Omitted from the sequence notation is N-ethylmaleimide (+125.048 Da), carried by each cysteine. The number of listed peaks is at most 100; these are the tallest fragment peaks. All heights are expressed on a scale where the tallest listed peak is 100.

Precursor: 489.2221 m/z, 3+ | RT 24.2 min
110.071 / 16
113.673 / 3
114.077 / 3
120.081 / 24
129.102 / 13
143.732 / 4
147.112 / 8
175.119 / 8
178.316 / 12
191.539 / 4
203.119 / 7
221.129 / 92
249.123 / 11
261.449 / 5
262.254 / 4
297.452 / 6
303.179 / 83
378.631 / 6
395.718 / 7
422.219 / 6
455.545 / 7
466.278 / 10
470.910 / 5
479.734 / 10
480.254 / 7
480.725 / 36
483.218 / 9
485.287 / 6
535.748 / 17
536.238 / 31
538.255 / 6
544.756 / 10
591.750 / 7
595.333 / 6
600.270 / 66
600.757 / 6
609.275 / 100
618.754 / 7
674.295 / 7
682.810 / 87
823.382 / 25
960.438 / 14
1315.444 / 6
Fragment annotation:
- 110.071: immonium H
- 120.081: immonium F
- 129.102: y1-H2O
- 147.112: y1
- 221.129: a2
- 249.123: b2
- 455.545: y9³⁺
- 466.278: y3
- 480.725: y6²⁺
- 483.218: parent-H2O³⁺
- 535.748: y7-H2O²⁺
- 536.238: y7-NH3²⁺
- 544.756: y7²⁺
- 600.270: y8-H2O²⁺
- 600.757: y8-NH3²⁺
- 609.275: y8²⁺
- 674.295: y9-NH3²⁺
- 682.810: y9²⁺
- 823.382: y5
- 960.438: y6
Proposed sequence: TFEQHCEYRK
Match confidence: 0.99
Close rivals: none close
Modifications: only the fixed ones
Mass error: -0.8 ppm
Share of listed intensity explained: 73%
Residues whose order the peaks leave open: C6-E7, Y8-R9

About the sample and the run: The study's record names Yarrowia lipolytica and Rhodotorula toruloides. The sample: strain: IFO0880; material: cells; method: label-free data-dependent acquisition, Orbitrap Fusion Lumos. Digestion protease: trypsin. The technique used to fragment the peptides was HCD.